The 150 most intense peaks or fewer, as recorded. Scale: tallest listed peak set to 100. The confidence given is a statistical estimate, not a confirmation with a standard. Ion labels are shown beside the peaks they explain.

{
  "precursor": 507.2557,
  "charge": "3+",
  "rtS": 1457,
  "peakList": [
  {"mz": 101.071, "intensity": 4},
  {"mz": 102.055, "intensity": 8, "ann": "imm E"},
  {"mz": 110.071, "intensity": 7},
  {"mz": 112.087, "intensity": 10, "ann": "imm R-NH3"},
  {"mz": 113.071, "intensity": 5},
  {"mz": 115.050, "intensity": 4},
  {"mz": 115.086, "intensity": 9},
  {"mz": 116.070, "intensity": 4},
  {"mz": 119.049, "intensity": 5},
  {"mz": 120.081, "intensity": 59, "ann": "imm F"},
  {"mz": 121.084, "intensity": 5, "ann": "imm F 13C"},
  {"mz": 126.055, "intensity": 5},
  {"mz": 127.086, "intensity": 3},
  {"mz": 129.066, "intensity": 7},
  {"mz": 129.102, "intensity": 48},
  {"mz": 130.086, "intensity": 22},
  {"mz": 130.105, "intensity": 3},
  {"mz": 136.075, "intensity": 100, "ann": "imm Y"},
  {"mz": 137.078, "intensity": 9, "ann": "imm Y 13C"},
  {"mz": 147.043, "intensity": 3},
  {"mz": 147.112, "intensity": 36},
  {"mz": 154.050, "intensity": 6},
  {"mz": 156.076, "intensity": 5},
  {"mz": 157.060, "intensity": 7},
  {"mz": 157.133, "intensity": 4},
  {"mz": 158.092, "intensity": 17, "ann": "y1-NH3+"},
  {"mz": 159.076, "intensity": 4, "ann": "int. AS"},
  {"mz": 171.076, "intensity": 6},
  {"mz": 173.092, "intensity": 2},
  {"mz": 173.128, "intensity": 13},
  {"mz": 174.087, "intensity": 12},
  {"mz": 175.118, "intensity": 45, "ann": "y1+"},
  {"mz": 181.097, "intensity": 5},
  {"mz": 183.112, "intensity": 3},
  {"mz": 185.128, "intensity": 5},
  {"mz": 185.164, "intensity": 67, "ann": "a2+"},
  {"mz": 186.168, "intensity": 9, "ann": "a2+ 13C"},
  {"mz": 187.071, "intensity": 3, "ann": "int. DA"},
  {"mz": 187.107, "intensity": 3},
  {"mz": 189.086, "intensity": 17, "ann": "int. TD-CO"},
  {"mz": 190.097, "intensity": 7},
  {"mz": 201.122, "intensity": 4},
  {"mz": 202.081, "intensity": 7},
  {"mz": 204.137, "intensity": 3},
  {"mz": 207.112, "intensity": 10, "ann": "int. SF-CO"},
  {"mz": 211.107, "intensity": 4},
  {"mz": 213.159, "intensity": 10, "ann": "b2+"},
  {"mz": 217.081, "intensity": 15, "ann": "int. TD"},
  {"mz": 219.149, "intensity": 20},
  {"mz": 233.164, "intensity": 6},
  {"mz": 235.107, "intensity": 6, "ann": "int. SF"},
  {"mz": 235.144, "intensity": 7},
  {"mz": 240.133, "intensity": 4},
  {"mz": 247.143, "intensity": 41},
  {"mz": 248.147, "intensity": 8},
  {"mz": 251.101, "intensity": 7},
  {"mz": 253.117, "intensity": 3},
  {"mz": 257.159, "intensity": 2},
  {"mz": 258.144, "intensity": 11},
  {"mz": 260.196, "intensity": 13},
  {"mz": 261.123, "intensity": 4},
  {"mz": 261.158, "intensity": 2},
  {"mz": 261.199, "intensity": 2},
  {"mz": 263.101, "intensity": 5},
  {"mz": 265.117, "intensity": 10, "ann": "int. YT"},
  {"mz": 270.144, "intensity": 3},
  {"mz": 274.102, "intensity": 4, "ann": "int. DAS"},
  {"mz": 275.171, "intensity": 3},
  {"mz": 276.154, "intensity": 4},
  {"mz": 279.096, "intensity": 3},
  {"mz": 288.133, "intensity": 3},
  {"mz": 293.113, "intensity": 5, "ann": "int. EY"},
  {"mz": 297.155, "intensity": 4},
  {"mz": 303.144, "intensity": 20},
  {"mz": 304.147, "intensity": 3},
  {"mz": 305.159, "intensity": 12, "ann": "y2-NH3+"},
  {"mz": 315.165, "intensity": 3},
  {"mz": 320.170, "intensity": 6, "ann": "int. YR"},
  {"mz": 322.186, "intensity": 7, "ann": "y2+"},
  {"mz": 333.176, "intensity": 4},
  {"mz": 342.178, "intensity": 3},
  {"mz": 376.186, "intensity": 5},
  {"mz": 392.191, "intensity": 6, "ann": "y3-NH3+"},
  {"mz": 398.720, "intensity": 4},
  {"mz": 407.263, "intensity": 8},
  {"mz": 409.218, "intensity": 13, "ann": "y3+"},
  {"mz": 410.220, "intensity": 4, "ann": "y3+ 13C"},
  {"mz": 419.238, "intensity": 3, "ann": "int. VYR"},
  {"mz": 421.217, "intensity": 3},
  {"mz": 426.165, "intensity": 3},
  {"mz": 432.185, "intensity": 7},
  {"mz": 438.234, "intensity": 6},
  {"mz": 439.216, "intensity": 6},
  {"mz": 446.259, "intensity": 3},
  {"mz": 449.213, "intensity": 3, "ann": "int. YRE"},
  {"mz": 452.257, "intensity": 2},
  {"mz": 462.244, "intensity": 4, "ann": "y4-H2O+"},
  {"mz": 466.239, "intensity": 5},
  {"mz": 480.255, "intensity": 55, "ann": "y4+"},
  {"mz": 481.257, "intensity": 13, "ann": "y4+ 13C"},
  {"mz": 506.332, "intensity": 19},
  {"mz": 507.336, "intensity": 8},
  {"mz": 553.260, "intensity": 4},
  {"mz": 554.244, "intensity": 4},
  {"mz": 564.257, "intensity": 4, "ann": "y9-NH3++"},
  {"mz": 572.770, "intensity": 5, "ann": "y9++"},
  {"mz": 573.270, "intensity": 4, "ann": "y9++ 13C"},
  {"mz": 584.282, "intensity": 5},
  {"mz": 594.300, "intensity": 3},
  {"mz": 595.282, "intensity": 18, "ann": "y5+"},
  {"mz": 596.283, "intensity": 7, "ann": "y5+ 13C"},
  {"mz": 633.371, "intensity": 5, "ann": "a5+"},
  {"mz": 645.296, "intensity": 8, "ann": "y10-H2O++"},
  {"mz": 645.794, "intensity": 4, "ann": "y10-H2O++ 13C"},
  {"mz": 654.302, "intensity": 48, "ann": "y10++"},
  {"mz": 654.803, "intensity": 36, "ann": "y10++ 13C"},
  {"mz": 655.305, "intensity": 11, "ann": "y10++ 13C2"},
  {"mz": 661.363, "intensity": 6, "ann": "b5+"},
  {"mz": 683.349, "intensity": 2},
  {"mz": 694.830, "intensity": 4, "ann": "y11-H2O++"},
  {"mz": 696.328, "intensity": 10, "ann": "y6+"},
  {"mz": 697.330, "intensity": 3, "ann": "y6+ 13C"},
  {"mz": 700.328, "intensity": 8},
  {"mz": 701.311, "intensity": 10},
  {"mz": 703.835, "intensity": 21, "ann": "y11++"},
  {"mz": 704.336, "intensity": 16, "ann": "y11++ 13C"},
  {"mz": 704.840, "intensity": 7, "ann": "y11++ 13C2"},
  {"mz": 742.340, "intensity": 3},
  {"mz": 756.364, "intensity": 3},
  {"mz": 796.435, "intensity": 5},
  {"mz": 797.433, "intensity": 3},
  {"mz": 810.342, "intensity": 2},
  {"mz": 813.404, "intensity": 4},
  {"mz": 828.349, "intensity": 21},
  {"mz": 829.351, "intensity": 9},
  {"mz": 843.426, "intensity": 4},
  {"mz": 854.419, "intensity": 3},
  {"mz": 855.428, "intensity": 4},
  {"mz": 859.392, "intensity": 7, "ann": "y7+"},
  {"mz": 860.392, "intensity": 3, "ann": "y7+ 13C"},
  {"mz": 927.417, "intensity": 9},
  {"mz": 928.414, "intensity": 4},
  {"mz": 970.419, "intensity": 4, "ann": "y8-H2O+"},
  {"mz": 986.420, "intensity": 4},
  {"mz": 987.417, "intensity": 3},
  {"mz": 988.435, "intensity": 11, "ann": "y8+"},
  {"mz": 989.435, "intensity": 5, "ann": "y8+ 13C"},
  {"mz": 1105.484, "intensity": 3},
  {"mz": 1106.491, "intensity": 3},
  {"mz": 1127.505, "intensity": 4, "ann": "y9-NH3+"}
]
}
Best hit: LVYREYTDASFR
Chance of being right: 99%
Alternative assignments: none in contention
Modified residues: none; Chemical formula: C69H102N18O21; Precursor error: -0.9 ppm; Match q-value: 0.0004; Observed mass: 1518.745 Da

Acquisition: Species: Equus caballus. Sample details: material: synovial fluid; extract: ProteoMiner depleted. Cleaved with trypsin. The measurements were made on Q Exactive.